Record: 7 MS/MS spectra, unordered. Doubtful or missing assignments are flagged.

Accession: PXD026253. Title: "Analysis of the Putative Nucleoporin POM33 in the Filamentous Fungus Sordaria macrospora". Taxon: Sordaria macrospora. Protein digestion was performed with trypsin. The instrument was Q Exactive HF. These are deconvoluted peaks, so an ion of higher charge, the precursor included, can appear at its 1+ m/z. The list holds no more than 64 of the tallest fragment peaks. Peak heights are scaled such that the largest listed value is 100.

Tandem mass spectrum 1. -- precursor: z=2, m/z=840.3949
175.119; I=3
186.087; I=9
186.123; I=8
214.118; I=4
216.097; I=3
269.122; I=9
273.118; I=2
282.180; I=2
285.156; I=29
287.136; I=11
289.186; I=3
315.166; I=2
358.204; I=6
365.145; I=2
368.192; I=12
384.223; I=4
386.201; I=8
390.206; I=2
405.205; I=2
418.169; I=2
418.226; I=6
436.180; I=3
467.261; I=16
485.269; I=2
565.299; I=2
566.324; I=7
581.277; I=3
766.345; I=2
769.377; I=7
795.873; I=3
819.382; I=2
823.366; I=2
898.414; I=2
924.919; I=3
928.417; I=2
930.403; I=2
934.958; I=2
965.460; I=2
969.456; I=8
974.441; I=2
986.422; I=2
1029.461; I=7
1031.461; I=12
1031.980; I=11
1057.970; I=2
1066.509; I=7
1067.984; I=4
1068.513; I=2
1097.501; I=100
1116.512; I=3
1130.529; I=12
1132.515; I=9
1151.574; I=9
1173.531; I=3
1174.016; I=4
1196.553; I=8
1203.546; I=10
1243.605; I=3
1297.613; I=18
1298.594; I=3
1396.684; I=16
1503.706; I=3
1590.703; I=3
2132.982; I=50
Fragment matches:
m/z 175.12: y1 +R
m/z 418.23: y3 +GW
m/z 581.28: y4 +Y
m/z 928.42: y7 +TM[Oxidation]V
m/z 1130.53: y9 +TT
m/z 1243.61: y10 +L
m/z 365.15: b3 +YSN
m/z 436.18: b4 +A
m/z 1297.61: y11-NH3
m/z 418.17: b4-H2O
Ranking:
1) YSNALTTTM[Oxidation]VYGWR isolated at M+1 (0.80)

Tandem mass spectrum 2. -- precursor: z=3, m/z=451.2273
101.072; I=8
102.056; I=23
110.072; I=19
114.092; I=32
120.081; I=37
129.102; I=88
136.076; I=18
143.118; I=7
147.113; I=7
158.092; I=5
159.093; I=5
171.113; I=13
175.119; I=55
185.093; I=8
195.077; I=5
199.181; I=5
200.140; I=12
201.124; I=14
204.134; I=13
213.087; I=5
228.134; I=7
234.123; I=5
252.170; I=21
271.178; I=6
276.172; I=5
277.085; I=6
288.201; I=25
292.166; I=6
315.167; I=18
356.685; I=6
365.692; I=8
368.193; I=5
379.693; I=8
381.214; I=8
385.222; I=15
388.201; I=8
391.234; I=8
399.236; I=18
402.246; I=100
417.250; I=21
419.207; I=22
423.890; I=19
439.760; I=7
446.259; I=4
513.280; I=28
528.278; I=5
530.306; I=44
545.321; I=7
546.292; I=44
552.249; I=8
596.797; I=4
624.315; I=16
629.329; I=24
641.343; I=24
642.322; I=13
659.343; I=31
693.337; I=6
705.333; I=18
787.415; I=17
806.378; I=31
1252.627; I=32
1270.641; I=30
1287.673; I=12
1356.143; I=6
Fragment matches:
m/z 175.12: y1 +R
m/z 288.20: y2 +L
m/z 402.25: y3 +N
m/z 530.31: y4 +Q
m/z 659.34: y5 +E
m/z 806.38: y6 +M[Oxidation]
m/z 417.25: b3 +[Formyl]-IKF
m/z 546.29: b4 +E
m/z 693.34: b5 +M[Oxidation]
m/z 158.09: y1-NH3
m/z 271.18: y2-NH3
m/z 385.22: y3-NH3
m/z 513.28: y4-NH3
m/z 641.34: y5-H2O
m/z 642.32: y5-NH3
m/z 596.80: y9-H2O++
m/z 252.17: b2-H2O
m/z 399.24: b3-H2O
m/z 528.28: b4-H2O
m/z 629.33: b5-CH4SO
m/z 114.09: a1
m/z 200.14: internal-NL-CO
m/z 228.13: internal-NL
m/z 276.17: internal-KF
m/z 277.09: internal-EM[Oxidation]
m/z 552.25: internal-KFEM[Oxidation]
m/z 101.07: imm(Q)
m/z 102.06: imm(E)
m/z 120.08: imm(F)
Ranking:
1) [Formyl]-IKFEM[Oxidation]EQNLR (0.90)
Intensity explained: 58%

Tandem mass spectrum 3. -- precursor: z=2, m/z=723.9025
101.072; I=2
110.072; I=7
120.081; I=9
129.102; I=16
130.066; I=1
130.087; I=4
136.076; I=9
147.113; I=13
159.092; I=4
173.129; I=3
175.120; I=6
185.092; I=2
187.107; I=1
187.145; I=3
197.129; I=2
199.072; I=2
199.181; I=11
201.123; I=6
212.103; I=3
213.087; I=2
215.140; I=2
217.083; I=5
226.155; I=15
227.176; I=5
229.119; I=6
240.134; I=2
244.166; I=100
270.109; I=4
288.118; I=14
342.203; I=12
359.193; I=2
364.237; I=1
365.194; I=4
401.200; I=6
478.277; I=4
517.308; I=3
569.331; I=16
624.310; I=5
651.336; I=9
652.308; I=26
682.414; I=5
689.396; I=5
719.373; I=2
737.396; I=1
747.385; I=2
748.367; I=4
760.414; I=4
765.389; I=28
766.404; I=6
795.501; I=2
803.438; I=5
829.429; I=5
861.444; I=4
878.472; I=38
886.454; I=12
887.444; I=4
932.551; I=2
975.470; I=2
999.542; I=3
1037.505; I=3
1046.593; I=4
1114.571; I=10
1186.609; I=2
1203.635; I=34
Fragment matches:
m/z 147.11: y1 +K
m/z 244.17: y2 +P
m/z 359.19: y3 +D
m/z 569.33: y5 +PL
m/z 682.41: y6 +L
m/z 795.50: y7 +L
m/z 932.55: y8 +H
m/z 1046.59: y9 +N
m/z 217.08: b2 +[Formyl]-ST
m/z 288.12: b3 +A
m/z 401.20: b4 +L
m/z 652.31: b6 +NH
m/z 765.39: b7 +L
m/z 878.47: b8 +L
m/z 1203.64: b11 +PLD
m/z 129.10: y1-H2O
m/z 130.09: y1-NH3
m/z 226.16: y2-H2O
m/z 199.07: b2-H2O
m/z 270.11: b3-H2O
m/z 747.39: b7-H2O
m/z 748.37: b7-NH3
m/z 861.44: b8-NH3
m/z 1186.61: b11-NH3
m/z 624.31: a6
m/z 737.40: a7
m/z 185.09: internal-DP-CO
m/z 199.18: internal-LL-CO
m/z 201.12: internal-LD-CO
m/z 213.09: internal-DP
m/z 227.18: internal-LL
m/z 229.12: internal-LD
m/z 364.24: internal-HLL
m/z 365.19: internal-LNH
m/z 478.28: internal-LNHL
m/z 110.07: imm(H)
Ranking:
1) [Formyl]-STALNHLLPLDPK (0.80)
2) S[Formyl]TALNHLLPLDPK (0.05)

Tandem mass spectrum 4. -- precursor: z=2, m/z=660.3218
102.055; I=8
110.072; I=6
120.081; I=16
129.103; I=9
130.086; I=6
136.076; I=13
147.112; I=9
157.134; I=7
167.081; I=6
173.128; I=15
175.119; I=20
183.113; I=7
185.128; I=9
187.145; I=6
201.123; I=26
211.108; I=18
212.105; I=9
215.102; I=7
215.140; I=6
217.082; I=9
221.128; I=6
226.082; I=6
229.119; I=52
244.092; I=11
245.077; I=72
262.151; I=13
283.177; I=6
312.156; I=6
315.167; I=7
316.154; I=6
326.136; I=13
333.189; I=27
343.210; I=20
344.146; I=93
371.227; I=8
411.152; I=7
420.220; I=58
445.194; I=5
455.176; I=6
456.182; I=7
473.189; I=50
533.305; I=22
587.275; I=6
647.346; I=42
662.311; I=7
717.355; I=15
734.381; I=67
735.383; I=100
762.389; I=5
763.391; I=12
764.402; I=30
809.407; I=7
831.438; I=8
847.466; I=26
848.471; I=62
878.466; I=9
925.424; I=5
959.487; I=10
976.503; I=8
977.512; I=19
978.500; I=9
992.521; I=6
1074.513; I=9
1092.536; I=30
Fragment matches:
m/z 175.12: y1 +R
m/z 262.15: y2 +S
m/z 333.19: y3 +A
m/z 420.22: y4 +S
m/z 533.31: y5 +L
m/z 647.35: y6 +N
m/z 734.38: y7 +S
m/z 847.47: y8 +L
m/z 976.50: y9 +E
m/z 229.12: b2 +[Formyl]-TV
m/z 344.15: b3 +D
m/z 473.19: b4 +E
m/z 717.36: y7-NH3
m/z 959.49: y9-NH3
m/z 1074.51: y10-NH3
m/z 211.11: b2-H2O
m/z 326.14: b3-H2O
m/z 455.18: b4-H2O
m/z 102.06: a1
m/z 201.12: a2
m/z 316.15: a3
m/z 445.19: a4
m/z 215.10: internal-VD
m/z 217.08: internal-DE-CO
m/z 245.08: internal-DE
m/z 315.17: internal-LSN
Ranking:
1) [Formyl]-TVDELSNLSASR (0.75)
2) T[Formyl]VDELSNLSASR (0.10)

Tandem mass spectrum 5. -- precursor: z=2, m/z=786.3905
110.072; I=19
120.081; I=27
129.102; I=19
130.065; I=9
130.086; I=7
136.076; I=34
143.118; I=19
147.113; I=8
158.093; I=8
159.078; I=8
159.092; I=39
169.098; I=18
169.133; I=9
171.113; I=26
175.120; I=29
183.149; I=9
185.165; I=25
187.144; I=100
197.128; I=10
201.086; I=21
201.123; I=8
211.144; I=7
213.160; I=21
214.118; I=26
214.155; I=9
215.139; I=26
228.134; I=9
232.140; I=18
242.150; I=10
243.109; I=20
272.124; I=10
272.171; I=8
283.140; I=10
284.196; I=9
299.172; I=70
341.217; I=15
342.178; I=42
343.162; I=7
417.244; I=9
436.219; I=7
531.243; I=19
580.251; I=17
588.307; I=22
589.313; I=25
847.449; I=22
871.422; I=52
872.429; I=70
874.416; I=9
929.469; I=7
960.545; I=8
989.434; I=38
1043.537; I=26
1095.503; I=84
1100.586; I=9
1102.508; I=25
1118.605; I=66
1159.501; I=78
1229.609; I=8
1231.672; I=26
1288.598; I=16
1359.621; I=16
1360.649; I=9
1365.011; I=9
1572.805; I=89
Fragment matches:
m/z 175.12: y1 +R
m/z 874.42: y7
m/z 989.43: y8 +D
m/z 1102.51: y9 +L
m/z 1288.60: y10 +W
m/z 1359.62: y11 +A
m/z 213.16: b2 +IV
m/z 284.20: b3 +A
m/z 158.09: y1-NH3
m/z 185.17: a2
m/z 159.09: imm(W)
Ranking:
1) IVAWLDENQQAT[Formyl]R (0.70)

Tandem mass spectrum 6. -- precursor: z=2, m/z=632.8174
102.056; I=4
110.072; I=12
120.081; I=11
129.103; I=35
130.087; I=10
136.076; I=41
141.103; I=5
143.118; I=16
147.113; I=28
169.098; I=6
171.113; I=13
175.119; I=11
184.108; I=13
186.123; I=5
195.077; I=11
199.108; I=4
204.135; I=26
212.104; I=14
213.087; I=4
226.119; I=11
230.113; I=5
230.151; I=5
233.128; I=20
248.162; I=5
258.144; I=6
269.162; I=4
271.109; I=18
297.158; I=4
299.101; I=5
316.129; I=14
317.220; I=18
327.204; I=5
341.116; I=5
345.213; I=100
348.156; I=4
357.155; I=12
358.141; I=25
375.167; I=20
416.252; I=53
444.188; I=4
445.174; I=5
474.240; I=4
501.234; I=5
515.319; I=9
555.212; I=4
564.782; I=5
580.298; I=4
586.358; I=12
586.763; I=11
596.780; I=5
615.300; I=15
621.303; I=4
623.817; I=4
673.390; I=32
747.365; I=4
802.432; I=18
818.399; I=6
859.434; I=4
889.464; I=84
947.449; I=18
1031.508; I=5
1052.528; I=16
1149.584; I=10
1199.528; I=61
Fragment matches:
m/z 147.11: y1 +K
m/z 248.16: y2 +T
m/z 345.21: y3 +P
m/z 416.25: y4 +A
m/z 515.32: y5 +V
m/z 586.36: y6 +A
m/z 673.39: y7 +S
m/z 802.43: y8 +E
m/z 889.46: y9 +S
m/z 1052.53: y10 +Y
m/z 1149.58: y11 +P
m/z 212.10: b2 +NP
m/z 375.17: b3 +Y
m/z 129.10: y1-H2O
m/z 130.09: y1-NH3
m/z 230.15: y2-H2O
m/z 327.20: y3-H2O
m/z 195.08: b2-NH3
m/z 357.16: b3-H2O
m/z 358.14: b3-NH3
m/z 444.19: b4-H2O
m/z 445.17: b4-NH3
m/z 184.11: a2
m/z 141.10: internal-AP-CO
m/z 143.12: internal-AV-CO
m/z 169.10: internal-AP
m/z 171.11: internal-AV
m/z 199.11: internal-PT
m/z 258.14: internal-SAV
m/z 348.16: internal-PYS
m/z 102.06: imm(E)
m/z 136.08: imm(Y)
Ranking:
1) NPYSESAVAPTK isolated at M+1 (0.99)
Intensity explained: 65%

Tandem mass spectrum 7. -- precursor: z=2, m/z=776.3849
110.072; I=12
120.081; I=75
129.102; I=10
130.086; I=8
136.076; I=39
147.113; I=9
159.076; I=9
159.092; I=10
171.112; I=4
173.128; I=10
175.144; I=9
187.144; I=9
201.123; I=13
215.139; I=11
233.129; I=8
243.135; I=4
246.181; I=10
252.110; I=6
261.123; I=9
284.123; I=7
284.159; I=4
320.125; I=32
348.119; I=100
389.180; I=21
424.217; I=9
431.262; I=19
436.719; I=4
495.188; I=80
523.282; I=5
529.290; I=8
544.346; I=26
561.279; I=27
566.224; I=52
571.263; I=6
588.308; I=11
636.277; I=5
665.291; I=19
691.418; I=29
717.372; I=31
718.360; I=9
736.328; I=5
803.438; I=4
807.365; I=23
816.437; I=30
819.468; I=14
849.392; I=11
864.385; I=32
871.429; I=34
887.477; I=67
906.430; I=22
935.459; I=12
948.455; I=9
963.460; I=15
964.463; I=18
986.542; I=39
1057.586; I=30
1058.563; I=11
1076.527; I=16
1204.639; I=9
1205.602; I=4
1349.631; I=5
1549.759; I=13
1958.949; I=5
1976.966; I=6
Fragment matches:
m/z 147.11: y1 +K
m/z 424.22: y3 +NY
m/z 561.28: y4 +H
m/z 717.37: y6 +GV
m/z 816.44: y7 +V
m/z 887.48: y8 +A
m/z 986.54: y9 +V
m/z 1057.59: y10 +A
m/z 529.29: y10++
m/z 1204.64: y11 +F
m/z 348.12: b3 +[Formyl]-GDF
m/z 495.19: b4 +F
m/z 566.22: b5 +A
m/z 665.29: b6 +V
m/z 736.33: b7 +A
m/z 129.10: y1-H2O
m/z 130.09: y1-NH3
m/z 320.13: a3
m/z 171.11: internal-AV
m/z 252.11: internal-HN
m/z 110.07: imm(H)
m/z 120.08: imm(F)
m/z 136.08: imm(Y)
Ranking:
1) [Formyl]-GDFFAVAVGVHNYK (0.90)
Intensity explained: 58%